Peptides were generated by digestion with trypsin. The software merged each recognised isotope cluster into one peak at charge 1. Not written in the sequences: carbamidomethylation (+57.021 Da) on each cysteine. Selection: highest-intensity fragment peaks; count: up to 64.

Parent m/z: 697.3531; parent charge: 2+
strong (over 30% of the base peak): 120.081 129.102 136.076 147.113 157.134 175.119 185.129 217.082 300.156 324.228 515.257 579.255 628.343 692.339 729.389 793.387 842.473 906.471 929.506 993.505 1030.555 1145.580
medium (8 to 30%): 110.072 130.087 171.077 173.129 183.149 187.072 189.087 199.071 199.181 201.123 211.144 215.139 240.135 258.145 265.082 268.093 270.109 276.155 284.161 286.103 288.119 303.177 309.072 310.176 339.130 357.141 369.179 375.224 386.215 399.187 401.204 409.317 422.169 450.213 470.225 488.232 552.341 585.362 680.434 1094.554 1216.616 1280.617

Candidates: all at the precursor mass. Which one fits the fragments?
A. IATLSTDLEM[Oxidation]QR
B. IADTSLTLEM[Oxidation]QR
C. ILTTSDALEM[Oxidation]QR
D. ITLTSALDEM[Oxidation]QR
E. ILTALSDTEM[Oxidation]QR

B, i.e. IADTSLTLEM[Oxidation]QR.

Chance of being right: 0.99
Fragment ions: 175.12 = y1; 303.18 = y2; 450.21 = y3; 579.26 = y4; 692.34 = y5; 793.39 = y6; 906.47 = y7; 993.51 = y8; 1094.55 = y9; 1280.62 = y11; 185.13 = b2; 300.16 = b3; 401.20 = b4; 488.23 = b5; 386.22 = y3-CH4SO; 515.26 = y4-CH4SO; 628.34 = y5-CH4SO; 729.39 = y6-CH4SO; 842.47 = y7-CH4SO; 929.51 = y8-CH4SO; 1030.56 = y9-CH4SO; 1145.58 = y10-CH4SO; 1216.62 = y11-CH4SO; 470.23 = b5-H2O; 157.13 = a2; 270.11 = int ADT-H2O; 288.12 = int ADT